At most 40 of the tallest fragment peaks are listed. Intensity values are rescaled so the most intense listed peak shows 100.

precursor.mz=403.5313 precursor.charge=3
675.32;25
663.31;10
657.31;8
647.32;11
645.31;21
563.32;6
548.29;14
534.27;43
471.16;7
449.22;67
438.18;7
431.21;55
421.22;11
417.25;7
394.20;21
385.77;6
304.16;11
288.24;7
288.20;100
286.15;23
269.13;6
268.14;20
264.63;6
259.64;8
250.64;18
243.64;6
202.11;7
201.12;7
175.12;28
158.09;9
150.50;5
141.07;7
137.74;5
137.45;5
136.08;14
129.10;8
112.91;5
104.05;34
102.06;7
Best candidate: ERYPEMDLR (almost certain)
Elemental formula: C51H81N15O17S; Precursor mass error: +5.4 ppm; Matched intensity: 75%; Bonds covered: 6 of 8
Peaks accounted for:
102.06  a1
104.05  imm(M)
136.08  imm(Y)
158.09  y1-NH3
175.12  y1
264.63  b4-H2O++
268.14  b2-H2O
269.13  b2-NH3
286.15  b2
288.20  y2
421.22  a3
431.21  b3-H2O
449.22  b3
534.27  y4
645.31  y5-H2O
647.32  a5
657.31  b5-H2O
663.31  y5
675.32  b5

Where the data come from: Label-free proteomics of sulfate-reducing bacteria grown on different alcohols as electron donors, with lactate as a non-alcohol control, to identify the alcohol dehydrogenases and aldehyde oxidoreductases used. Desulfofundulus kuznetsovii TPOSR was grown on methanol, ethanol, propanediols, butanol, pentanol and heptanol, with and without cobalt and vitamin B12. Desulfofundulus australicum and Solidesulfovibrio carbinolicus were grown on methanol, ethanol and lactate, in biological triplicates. The sample: material: cells; genotype: wild type; treatment: electron donor: ethanol; dose: 20 mM; medium: sulfate basal medium with cobalt and vitamin B12; time: mid-exponential phase. Proteins were proteolysed with trypsin. Instrument and fragmentation method: Orbitrap Exploris 480, HCD.